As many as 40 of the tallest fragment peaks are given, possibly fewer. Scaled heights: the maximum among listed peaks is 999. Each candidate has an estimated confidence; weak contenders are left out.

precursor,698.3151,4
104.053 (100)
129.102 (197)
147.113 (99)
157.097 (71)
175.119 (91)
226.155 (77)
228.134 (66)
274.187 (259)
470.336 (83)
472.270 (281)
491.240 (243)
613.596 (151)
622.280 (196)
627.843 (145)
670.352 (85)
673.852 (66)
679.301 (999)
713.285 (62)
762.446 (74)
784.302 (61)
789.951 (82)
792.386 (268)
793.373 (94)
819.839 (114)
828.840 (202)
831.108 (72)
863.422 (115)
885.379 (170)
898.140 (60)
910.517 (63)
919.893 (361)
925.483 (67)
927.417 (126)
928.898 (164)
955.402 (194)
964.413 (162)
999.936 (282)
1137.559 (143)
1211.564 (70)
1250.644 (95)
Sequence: MSESPHDSYGAGHAGTALSAALGMC[Propionamide]AAR (confidence 0.40) or something else (confidence 0.60)
Precursor neutral mass: 2789.231 Da
Explained peaks:
* 104.053 = Imm-M
* 175.119 = y1
* 491.240 = y4
* 622.280 = y5
* 679.301 = y6
* 792.386 = y7
* 819.839 = b17-H2O^2
* 828.840 = b17^2
* 863.422 = y8
* 885.379 = b18^2
* 919.893 = b19-H2O^2
* 928.898 = b19^2
* 964.413 = b20^2
* 999.936 = b21^2

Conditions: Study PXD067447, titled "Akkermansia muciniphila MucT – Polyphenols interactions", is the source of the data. Derived from Akkermansia muciniphila ATCC BAA-835. Conditions of this sample: strain: MucT (ATCC BAA-835); material: cells; medium: basal medium; treatment: vehicle control; time: 12 h. The proteins underwent trypsin digestion. Mass spectrometer: Orbitrap Exploris 480. Fragmentation method: HCD.